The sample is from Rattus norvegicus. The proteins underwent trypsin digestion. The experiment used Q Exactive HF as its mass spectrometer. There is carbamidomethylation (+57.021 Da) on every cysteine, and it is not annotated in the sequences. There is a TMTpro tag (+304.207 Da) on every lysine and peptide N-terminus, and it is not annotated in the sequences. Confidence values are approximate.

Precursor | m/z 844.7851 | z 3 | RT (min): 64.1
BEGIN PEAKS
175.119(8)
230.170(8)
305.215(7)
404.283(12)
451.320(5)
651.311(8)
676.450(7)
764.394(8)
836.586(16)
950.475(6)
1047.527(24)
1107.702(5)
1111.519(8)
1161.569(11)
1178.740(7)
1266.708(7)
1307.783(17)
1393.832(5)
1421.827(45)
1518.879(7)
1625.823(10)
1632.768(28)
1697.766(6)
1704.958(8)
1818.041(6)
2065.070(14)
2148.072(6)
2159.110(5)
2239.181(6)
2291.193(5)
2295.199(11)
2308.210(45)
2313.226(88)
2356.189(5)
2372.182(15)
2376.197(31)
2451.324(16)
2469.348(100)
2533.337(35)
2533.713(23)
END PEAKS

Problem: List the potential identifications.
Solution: {"VKPSSAENPWLTEYM(+15.99)R": 0.99}

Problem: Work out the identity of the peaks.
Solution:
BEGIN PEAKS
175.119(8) y(1)+
230.170(8) n/a
305.215(7) whole tag
404.283(12) b(1)+
451.320(5) n/a
651.311(8) y(5)-CH4SO+
676.450(7) n/a
764.394(8) y(6)-CH4SO+
836.586(16) b(2)+
950.475(6) y(7)-CH4SO+
1047.527(24) y(8)-CH4SO+
1107.702(5) b(5)+
1111.519(8) y(8)+
1161.569(11) y(9)-CH4SO+
1178.740(7) b(6)+
1266.708(7) n/a
1307.783(17) b(7)+
1393.832(5) a(8)+
1421.827(45) b(8)+
1518.879(7) b(9)+
1625.823(10) n/a
1632.768(28) y(14)-CH4SO+
1697.766(6) n/a
1704.958(8) b(10)+
1818.041(6) b(11)+
2065.070(14) y(15)-CH4SO+
2148.072(6) n/a
2159.110(5) n/a
2239.181(6) n/a
2291.193(5) n/a
2295.199(11) n/a
2308.210(45) n/a
2313.226(88) n/a
2356.189(5) n/a
2372.182(15) n/a
2376.197(31) n/a
2451.324(16) n/a
2469.348(100) n/a
2533.337(35) n/a
2533.713(23) n/a
END PEAKS

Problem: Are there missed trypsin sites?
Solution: Zero.

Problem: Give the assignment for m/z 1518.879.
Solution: Peak at m/z 1518.879, assigned b(9)+: the first 9 residues (VKPSSAENP), charge 1+.